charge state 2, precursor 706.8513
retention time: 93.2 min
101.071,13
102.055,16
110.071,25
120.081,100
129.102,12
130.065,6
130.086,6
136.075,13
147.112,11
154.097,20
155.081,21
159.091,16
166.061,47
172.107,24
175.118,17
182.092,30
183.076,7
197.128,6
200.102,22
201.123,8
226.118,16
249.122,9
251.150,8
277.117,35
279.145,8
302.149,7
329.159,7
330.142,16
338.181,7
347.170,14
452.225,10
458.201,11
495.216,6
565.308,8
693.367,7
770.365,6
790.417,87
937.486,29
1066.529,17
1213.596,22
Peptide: QAFEFPQINYR (high, 99%)
Modified residues: none
Theoretical neutral mass: 1411.6884 Da
Precursor mass error: -0.3 ppm
Explained intensity: 71%
Backbone bonds with an ion: 9 of 10
Protein's organism: Danio rerio
Measured neutral mass: 1411.688 Da
Stretches of unproven order: Q1-A2
Peak annotations:
101.071,13 [a1]
102.055,16 [imm(E)]
110.071,25 [?]
120.081,100 [imm(F)]
129.102,12 [?]
130.065,6 [?]
130.086,6 [?]
136.075,13 [imm(Y)]
147.112,11 [?]
154.097,20 [?]
155.081,21 [?]
159.091,16 [?]
166.061,47 [?]
172.107,24 [a2]
175.118,17 [y1]
182.092,30 [b2-H2O]
183.076,7 [b2-NH3]
197.128,6 [?]
200.102,22 [b2]
201.123,8 [?]
226.118,16 [internal-PQ]
249.122,9 [internal-FE-CO]
251.150,8 [?]
277.117,35 [internal-FE]
279.145,8 [?]
302.149,7 [?]
329.159,7 [b3-H2O]
330.142,16 [b3-NH3]
338.181,7 [y2]
347.170,14 [b3]
452.225,10 [y3]
458.201,11 [b4-H2O]
495.216,6 [?]
565.308,8 [y4]
693.367,7 [y5]
770.365,6 [?]
790.417,87 [y6]
937.486,29 [y7]
1066.529,17 [y8]
1213.596,22 [y9]

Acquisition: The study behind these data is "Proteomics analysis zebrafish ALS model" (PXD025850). This sample is of Danio rerio origin. Proteins were digested with trypsin. Which instrument? Q Exactive.